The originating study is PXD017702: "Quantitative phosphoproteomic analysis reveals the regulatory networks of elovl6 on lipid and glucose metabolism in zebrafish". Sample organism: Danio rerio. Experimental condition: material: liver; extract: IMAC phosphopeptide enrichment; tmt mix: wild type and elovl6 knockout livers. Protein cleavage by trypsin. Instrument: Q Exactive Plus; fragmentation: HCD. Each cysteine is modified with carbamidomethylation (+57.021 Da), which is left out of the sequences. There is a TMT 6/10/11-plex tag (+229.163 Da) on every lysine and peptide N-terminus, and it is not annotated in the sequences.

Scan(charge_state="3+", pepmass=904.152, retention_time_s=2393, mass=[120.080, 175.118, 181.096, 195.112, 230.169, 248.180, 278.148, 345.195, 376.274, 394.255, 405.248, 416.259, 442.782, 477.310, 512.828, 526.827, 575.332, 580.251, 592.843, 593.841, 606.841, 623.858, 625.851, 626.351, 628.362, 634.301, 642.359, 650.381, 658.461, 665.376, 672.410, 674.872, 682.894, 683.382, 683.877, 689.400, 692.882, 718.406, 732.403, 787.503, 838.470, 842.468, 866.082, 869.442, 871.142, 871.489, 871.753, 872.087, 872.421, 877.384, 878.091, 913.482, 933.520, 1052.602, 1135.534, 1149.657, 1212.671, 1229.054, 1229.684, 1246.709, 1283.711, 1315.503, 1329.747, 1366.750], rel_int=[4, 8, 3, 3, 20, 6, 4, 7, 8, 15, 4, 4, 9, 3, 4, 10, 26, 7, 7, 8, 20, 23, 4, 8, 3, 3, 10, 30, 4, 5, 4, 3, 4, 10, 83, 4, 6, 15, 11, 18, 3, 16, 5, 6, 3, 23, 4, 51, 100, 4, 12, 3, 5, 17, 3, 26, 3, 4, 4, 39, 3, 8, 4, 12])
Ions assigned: 175.118 y1, 195.112 int PP, 230.169 whole tag, 394.255 b3 2+, 405.248 int PPPL, 416.259 y3, 442.782 b4 2+, 526.827 b6 2+, 575.332 y10 2+, 606.841 b7 2+, 623.858 y11 2+, 642.359 b8 2+, 658.461 b2, 665.376 y12-H3PO4 2+, 683.877 b9-H3PO4 2+, 732.403 b10-H3PO4 2+, 787.503 b3, 842.468 y7, 869.442 b12-H2O 2+, 871.489 precursor-H3PO4 3+, 913.482 y17-H3PO4 2+, 1052.602 y9, 1149.657 y10, 1212.671 b7, 1229.684 y11-NH3, 1246.709 y11, 1283.711 b8, 1329.747 y12-H3PO4, 1366.750 b9-H3PO4
Assignment: AKEPPACAT(+79.97)PPPLPVTELQR (0.99)
Mods: phosphorylation on T9 | Elemental formula: C112[13C]8H199N28[15N]2O36PS | Calculated monoisotopic mass: 2709.4331 Da | Share of listed intensity explained: 55% | Bonds covered: 12 of 19 | From protein: FMR1-interacting protein NUFIP2 (nufip2, E7FCK6) | Precursor neutral mass: 2709.434 Da | Stretches of unproven order: A1-K2, P5-A6, P12-L13, P14-E17, L18-Q19